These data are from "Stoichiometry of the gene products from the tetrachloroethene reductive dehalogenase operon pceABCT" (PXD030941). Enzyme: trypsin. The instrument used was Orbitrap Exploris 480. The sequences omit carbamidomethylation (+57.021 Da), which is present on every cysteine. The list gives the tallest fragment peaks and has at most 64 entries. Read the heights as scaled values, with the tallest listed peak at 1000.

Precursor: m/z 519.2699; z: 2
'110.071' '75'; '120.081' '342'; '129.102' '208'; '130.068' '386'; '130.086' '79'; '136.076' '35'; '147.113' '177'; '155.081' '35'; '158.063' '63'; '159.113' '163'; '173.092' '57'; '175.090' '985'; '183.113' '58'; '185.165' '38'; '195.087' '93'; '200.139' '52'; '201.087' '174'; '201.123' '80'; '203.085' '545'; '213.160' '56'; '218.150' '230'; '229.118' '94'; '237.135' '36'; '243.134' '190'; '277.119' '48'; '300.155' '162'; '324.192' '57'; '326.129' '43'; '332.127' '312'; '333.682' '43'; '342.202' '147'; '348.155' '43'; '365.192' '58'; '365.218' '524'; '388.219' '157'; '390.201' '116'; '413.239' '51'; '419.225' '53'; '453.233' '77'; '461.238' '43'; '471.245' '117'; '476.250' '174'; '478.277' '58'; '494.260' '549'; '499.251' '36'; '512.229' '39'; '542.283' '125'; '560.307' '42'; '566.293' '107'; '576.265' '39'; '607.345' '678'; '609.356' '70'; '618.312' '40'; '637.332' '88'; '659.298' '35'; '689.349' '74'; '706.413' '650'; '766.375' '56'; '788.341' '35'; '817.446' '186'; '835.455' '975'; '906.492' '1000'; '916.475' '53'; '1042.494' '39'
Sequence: MAEVIEFAK
Est. probability: 0.99
Modified residues: none; Formula: C47H76N10O14S; Calculated mass: 1036.5263 Da; Precursor neutral mass: 1036.525 Da
Peak assignments:
'110.071' '75' = ?; '120.081' '342' = Imm-F; '129.102' '208' = y1-H2O; '130.068' '386' = ?; '130.086' '79' = y1-NH3; '136.076' '35' = ?; '147.113' '177' = y1; '155.081' '35' = ?; '158.063' '63' = ?; '159.113' '163' = ?; '173.092' '57' = internal AE-CO; '175.090' '985' = a2; '183.113' '58' = ?; '185.165' '38' = internal VI-CO; '195.087' '93' = ?; '200.139' '52' = y2-H2O; '201.087' '174' = internal AE; '201.123' '80' = y2-NH3; '203.085' '545' = b2; '213.160' '56' = internal VI; '218.150' '230' = y2; '229.118' '94' = internal EV; '237.135' '36' = ?; '243.134' '190' = internal IE; '277.119' '48' = internal EF; '300.155' '162' = internal AEV; '324.192' '57' = internal EVI-H2O; '326.129' '43' = ?; '332.127' '312' = b3; '333.682' '43' = ?; '342.202' '147' = internal EVI; '348.155' '43' = internal EFA; '365.192' '58' = ?; '365.218' '524' = y3; '388.219' '157' = ?; '390.201' '116' = internal IEF; '413.239' '51' = internal AEVI; '419.225' '53' = ?; '453.233' '77' = ?; '461.238' '43' = internal IEFA; '471.245' '117' = internal EVIE; '476.250' '174' = y4-H2O; '478.277' '58' = ?; '494.260' '549' = y4; '499.251' '36' = ?; '512.229' '39' = ?; '542.283' '125' = ?; '560.307' '42' = ?; '566.293' '107' = ?; '576.265' '39' = ?; '607.345' '678' = y5; '609.356' '70' = ?; '618.312' '40' = ?; '637.332' '88' = ?; '659.298' '35' = ?; '689.349' '74' = ?; '706.413' '650' = y6; '766.375' '56' = ?; '788.341' '35' = ?; '817.446' '186' = y7-H2O; '835.455' '975' = y7; '906.492' '1000' = y8; '916.475' '53' = ?; '1042.494' '39' = ?
Probable co-eluting peptide: SVGHMFEEAFNSAK [z=3] - y4 419.225, b5 512.229, y5 566.293, y6 637.332, b6 659.298, y7 766.375, b7 788.341